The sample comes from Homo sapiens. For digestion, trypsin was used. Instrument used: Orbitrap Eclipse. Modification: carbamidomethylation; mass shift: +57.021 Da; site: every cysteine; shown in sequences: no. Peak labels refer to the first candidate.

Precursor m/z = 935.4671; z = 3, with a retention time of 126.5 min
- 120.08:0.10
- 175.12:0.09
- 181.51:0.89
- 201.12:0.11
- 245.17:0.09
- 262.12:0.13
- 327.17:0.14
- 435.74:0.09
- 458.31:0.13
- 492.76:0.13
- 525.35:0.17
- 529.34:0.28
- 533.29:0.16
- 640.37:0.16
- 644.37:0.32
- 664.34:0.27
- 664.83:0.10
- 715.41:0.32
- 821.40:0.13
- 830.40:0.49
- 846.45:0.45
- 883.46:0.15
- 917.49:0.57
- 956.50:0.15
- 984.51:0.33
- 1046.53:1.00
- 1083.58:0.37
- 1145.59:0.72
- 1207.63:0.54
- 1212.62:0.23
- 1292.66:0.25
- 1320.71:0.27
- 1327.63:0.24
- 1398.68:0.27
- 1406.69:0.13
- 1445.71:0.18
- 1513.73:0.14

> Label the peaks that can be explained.
| m/z | ion |
|---|---|
| 175.12 | y1 |
| 458.31 | y4 |
| 529.34 | y5 |
| 644.37 | y6 |
| 715.41 | y7 |
| 846.45 | y8 |
| 917.49 | y9 |
| 1046.53 | y10 |
| 1145.59 | y11 |
| 1292.66 | y12 |
| 1406.69 | y13 |
| 525.35 | b5 |
| 640.37 | b6 |
| 883.46 | b9 |
| 984.51 | b10 |
| 492.76 | b10^2 |
| 1083.58 | b11 |
| 1212.62 | b12 |
| 1327.63 | b13 |
| 664.34 | b13^2 |
| 1398.68 | b14 |
| 830.40 | b16^2 |
| 533.29 | b11-H2O^2 |
| 821.40 | b16-H2O^2 |
| 201.12 | internal TV |
| 262.12 | internal NF |
| 120.08 | immonium F |

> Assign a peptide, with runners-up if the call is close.
RLALADAGDTVEDANFVEAMADAGILR (0.99)

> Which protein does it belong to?
Leucine--tRNA ligase, cytoplasmic (LARS1, Q9P2J5), residues 740 to 766.

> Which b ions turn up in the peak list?
b5, b6, b9, b10, b11, b12, b13, b14 and b16.

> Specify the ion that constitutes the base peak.
m/z 1046.53, ion y10, the last 10 residues (EAMADAGILR), charge 1+.